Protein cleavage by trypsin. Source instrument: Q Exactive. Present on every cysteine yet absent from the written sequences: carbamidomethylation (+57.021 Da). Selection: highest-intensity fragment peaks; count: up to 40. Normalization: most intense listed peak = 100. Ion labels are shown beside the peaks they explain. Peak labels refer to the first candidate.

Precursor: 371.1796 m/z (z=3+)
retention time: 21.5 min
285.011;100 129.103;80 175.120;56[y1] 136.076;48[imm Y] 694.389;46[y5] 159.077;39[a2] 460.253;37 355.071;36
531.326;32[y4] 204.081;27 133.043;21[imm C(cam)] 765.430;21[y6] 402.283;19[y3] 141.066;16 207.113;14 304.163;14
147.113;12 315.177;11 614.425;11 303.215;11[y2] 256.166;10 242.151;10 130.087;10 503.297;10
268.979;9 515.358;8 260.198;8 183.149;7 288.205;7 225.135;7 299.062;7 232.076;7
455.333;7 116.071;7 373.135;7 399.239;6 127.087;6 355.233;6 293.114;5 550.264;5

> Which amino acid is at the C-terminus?
It is arginine (R).

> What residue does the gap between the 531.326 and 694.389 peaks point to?
Spacing 163.063 -> tyrosine (Y), residue mass 163.063.

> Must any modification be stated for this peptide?
Negative.

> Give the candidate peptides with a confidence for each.
#1 DACAYEVKR	confident, 99%

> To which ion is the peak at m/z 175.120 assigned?
It is y1 at m/z 175.120: the last residue (R), charge 1+.

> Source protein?
Aspartyl/glutamyl-tRNA(Asn/Gln) amidotransferase subunit B (gatB, A0A0B7GYJ2, Treponema phagedenis), residues 237 to 245.

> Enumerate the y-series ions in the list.
y1, y2, y3, y4, y5 and y6.